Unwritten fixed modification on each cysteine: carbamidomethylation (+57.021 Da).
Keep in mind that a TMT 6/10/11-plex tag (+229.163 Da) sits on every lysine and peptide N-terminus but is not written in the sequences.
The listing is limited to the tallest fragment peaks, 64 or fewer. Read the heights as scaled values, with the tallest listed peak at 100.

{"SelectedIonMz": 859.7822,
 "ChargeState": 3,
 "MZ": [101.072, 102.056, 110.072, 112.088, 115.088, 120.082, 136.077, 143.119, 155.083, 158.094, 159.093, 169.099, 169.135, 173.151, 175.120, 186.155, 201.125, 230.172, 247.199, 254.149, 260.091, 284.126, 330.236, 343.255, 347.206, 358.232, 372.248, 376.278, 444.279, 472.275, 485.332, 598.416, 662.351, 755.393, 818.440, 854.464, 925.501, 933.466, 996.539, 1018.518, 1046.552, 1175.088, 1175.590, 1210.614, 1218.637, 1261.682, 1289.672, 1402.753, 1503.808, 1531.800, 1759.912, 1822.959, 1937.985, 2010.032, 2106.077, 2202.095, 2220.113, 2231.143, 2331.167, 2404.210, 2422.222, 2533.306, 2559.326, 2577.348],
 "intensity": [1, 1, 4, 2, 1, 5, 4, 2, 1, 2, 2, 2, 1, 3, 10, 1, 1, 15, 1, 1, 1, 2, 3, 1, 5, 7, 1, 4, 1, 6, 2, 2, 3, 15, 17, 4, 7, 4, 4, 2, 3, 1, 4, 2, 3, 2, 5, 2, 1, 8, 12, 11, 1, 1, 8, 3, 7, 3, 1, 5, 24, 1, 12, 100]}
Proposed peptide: unassigned
Neutral mass: 2576.325 Da

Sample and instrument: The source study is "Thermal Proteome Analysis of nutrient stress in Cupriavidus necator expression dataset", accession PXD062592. Origin (species): Cupriavidus necator H16. Recorded for this sample: strain: H16; material: cells. Protein cleavage by trypsin. MS used: Q Exactive. Charge deconvolution was applied to those fragments whose charge was readable.